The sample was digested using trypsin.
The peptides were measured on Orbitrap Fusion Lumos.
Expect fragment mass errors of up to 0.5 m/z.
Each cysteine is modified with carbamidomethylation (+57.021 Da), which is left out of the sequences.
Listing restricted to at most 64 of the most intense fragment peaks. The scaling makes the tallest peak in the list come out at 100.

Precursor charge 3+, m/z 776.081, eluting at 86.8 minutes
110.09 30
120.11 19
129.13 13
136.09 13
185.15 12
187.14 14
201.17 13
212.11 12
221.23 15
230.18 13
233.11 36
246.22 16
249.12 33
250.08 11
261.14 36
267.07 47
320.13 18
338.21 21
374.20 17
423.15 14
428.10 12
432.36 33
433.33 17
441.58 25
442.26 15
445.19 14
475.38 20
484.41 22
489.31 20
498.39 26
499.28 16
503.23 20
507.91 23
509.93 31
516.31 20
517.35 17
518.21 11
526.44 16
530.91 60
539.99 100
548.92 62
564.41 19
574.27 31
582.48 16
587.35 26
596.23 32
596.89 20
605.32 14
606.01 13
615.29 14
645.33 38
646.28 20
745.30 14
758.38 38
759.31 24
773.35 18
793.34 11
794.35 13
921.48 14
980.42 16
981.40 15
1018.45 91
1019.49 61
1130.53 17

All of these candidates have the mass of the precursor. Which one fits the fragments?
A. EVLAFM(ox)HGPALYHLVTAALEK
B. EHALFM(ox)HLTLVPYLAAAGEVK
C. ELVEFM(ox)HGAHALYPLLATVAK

B - EHALFM(ox)HLTLVPYLAAAGEVK. b and y ion matches: 5 for A, 16 for B and 1 for C.

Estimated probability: 0.99
Matched peaks:
110.09  imm(H)
120.11  imm(F)
136.09  imm(Y)
246.22  y2
249.12  b2-H2O
267.07  b2
320.13  b3-H2O
338.21  b3
432.36  y4
441.58  b7++
498.39  b8++
503.23  y5
509.93  y10++
548.92  b9++
574.27  y6
596.23  b10-H2O++
605.32  b10++
645.33  y7
646.28  y7 13C
745.30  b6
758.38  y8
759.31  y8 13C
921.48  y9
1018.45  y10
1019.49  y10 13C